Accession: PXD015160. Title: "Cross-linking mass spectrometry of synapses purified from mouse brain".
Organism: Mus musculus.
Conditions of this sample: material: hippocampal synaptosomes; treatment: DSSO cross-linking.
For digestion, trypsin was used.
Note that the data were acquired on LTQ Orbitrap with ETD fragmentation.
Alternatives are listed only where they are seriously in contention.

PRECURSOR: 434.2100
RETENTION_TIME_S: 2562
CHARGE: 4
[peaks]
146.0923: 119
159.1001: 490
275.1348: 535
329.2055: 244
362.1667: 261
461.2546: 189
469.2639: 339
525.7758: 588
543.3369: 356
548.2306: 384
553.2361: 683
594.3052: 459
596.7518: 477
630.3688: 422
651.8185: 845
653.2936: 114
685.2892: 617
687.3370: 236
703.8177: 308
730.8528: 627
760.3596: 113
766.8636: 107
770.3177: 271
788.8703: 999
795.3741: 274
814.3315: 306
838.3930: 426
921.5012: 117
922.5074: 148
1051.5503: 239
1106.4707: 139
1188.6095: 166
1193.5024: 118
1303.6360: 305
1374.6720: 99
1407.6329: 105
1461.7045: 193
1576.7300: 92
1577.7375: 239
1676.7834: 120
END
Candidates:
1) QESADHEGPHSLTLGR	99%
Monoisotopic mass: 1732.8129 Da
Matched intensity: 86%
Cleavages seen: 13 of 15
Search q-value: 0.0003
Taxon: Mus musculus
Neutral mass: 1732.811 Da
Order taken from the database: G8-H10
Ion assignments:
788.8703	c15++
651.8185	z12++
553.2361	c10++
730.8528	z14++
685.2892	c6
525.7758	z10++
275.1348	c2
159.1001	z1
596.7518	c11++
594.3052	z11++
630.3688	z6
548.2306	c5
543.3369	z5
703.8177	c13++
814.3315	c7
1303.6360	z12+H
795.3741	z15++
362.1667	c3
329.2055	z3
1051.5503	z10+H
687.3370	z13++
1461.7045	z14+H
461.2546	z9++
1188.6095	z11+H
922.5074	z9+H
146.0923	c1
921.5012	z9
653.2936	c12++
760.3596	c14++
1374.6720	z13+H
1576.7300	c15